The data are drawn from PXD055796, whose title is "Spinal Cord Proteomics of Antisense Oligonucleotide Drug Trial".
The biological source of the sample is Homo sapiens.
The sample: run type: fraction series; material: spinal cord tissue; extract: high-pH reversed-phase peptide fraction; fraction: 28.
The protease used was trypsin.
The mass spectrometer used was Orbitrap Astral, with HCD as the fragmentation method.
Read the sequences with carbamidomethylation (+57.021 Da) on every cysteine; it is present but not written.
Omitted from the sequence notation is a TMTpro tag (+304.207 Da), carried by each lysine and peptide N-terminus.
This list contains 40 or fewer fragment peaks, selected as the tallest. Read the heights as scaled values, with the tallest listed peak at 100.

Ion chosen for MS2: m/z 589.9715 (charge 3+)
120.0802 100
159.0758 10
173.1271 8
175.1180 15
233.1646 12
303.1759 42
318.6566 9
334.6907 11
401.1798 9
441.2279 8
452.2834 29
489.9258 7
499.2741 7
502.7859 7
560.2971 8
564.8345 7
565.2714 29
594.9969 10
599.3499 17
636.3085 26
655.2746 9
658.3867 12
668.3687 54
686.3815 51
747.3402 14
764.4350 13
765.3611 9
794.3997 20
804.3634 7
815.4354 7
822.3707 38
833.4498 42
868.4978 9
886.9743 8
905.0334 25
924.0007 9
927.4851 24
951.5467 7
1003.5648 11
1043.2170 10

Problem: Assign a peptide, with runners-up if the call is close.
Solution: FFSFLGEAFDGAR - 99%

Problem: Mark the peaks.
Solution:
F immonium 120.0802
b3-H2O 668.3687
b3 686.3815
y3 303.1759
b4 833.4498
y8 822.3707
b1 452.2834
y5 565.2714
y6 636.3085
b2 599.3499
y1 175.1180
y7-H2O 747.3402
a3 658.3867
b6 1003.5648
y7 765.3611
y6 2+ 318.6566
y4-NH3 401.1798
b4-H2O 815.4354
y8-H2O 804.3634

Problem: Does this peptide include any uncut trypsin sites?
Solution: The peptide contains none.

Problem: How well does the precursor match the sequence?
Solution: The m/z should be 589.9724 in theory, so the error is -1.5 ppm.

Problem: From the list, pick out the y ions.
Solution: y1, y3, y5, y6, y7 and y8.